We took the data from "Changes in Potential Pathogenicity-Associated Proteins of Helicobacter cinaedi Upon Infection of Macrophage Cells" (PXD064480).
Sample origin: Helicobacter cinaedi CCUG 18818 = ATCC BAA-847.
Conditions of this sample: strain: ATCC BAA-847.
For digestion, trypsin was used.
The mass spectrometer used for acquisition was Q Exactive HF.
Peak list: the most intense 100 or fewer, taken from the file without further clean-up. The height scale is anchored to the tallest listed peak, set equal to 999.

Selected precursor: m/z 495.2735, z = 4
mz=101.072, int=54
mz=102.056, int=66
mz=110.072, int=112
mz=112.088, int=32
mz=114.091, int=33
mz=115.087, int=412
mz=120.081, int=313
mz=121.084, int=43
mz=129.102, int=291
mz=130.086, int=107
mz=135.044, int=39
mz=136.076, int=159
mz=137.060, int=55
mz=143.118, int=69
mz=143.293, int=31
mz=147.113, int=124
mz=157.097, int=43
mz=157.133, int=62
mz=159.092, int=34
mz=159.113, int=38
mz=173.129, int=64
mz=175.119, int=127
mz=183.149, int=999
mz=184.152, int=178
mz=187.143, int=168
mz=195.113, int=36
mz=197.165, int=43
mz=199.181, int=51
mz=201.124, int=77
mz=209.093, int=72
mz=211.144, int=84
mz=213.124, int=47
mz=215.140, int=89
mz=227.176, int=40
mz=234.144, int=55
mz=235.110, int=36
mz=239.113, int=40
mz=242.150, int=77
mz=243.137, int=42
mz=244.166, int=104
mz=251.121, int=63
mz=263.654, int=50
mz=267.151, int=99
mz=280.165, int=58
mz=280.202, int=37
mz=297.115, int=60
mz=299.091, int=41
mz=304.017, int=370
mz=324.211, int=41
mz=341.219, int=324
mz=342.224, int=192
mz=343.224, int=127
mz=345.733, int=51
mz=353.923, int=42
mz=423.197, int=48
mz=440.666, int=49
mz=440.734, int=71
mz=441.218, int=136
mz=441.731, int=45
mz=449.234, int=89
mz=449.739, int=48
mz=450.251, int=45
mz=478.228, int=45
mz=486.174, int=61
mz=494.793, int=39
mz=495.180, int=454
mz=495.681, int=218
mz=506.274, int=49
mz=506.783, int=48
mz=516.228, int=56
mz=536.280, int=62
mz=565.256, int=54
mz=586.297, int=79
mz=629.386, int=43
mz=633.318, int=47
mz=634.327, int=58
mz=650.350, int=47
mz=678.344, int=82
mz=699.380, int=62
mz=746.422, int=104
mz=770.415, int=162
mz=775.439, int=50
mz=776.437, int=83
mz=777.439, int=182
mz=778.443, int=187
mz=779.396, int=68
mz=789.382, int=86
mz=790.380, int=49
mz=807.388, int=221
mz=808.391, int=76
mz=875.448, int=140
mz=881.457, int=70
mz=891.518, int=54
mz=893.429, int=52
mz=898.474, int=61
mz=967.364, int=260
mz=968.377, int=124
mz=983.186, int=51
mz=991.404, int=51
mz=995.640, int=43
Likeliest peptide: TTHTIAQTLIQALHSQSK
Confidence: 90%
Formula: C85H144N26O28
Calculated monoisotopic mass: 1977.0643 Da
Explained intensity: 14%
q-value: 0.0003
Species: Helicobacter cinaedi
Neutral mass: 1977.065 Da
Order not shown by the fragments: T1-I10, S15-Q16
Peak assignments:
y1+: 147.113
y2+: 234.144
y4+: 449.234
y5+: 586.297
y6+: 699.380
y7+: 770.415
y8+: 898.474
y1-H2O+: 129.102
y1-NH3+: 130.086
y8-NH3+: 881.457
y8-H2O++: 440.734
b4-H2O+: 423.197
b5-H2O+: 536.280
imm(Q): 101.072
imm(H): 110.072